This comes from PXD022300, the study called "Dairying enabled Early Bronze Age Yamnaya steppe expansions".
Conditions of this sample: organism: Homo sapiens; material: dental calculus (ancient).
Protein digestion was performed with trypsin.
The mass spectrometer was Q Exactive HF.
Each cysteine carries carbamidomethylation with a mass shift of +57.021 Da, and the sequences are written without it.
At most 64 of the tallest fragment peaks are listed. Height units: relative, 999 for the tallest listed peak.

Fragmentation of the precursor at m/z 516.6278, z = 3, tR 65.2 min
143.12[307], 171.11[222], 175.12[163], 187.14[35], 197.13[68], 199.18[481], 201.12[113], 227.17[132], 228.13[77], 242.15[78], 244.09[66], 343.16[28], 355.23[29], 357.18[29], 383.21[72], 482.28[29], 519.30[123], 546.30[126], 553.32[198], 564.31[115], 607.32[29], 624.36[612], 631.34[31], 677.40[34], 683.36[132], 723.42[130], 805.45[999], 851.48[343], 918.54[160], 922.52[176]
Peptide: GLVQDLAGAVAAVHAR
Match confidence: high
Molecular formula: C67H114N22O20
Backbone bonds with an ion: 9 of 15
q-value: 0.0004
Precursor neutral mass: 1546.862 Da
Stretches of unproven order: G1-L2, V3-L6, G8-A9, H14-A15
Peak assignments: a2 143.12; b2 171.11; y1 175.12; internal-VQ 228.13; internal-LAG 242.15; internal-QD 244.09; internal-VQD 343.16; internal-QDL 357.18; y3 383.21; y4 482.28; y5 553.32; y6 624.36; y13-NH3²⁺ 631.34; y7 723.42; y9 851.48; y10 922.52